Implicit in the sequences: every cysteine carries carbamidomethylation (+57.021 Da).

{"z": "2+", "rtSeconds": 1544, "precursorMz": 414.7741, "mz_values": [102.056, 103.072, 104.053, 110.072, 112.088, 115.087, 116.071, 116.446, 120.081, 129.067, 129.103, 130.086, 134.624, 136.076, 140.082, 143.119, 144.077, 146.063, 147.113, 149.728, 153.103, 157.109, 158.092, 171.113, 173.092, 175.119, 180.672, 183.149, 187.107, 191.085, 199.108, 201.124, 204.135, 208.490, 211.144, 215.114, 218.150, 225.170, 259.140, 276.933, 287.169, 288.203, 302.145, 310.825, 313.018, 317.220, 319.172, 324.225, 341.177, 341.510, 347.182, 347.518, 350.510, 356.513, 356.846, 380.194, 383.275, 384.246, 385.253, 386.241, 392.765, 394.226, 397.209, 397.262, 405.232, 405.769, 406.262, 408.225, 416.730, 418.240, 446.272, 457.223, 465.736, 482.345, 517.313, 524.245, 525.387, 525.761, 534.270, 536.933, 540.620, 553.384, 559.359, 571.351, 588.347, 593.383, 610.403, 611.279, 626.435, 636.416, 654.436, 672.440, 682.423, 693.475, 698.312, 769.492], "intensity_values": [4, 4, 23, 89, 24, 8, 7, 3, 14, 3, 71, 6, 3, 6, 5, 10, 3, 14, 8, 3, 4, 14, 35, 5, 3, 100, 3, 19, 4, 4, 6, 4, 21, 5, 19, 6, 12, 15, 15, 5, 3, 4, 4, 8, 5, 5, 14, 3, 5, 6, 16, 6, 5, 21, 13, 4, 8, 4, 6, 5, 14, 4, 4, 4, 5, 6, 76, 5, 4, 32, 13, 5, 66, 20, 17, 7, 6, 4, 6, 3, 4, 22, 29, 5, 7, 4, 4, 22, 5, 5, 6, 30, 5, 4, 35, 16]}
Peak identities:
175.119 y1
446.272 y4
559.359 y5
672.440 y6
383.275 b3
482.345 b4
553.384 b5
654.436 b6
157.109 y1-18
158.092 y1-17
259.140 y2-17
636.416 b6-18
525.387 a5
626.435 a6
405.769 prec-18^2
406.262 prec-17^2
112.088 imm(R-17)
Potential peptides: {"RLIVATR": "99%"}
Modifications: none
Molecular formula: C36H69N13O9
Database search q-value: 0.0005
Protein match: EPM2A-interacting protein 1 (EPM2AIP1, Q7L775)
Position in protein: 44-50

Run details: Sample from Homo sapiens. Experimental condition: run type: fraction series; material: kidney cortex biopsy, pooled; fraction: gel slice 11. Digestion was done with trypsin. Instrument | Q Exactive HF.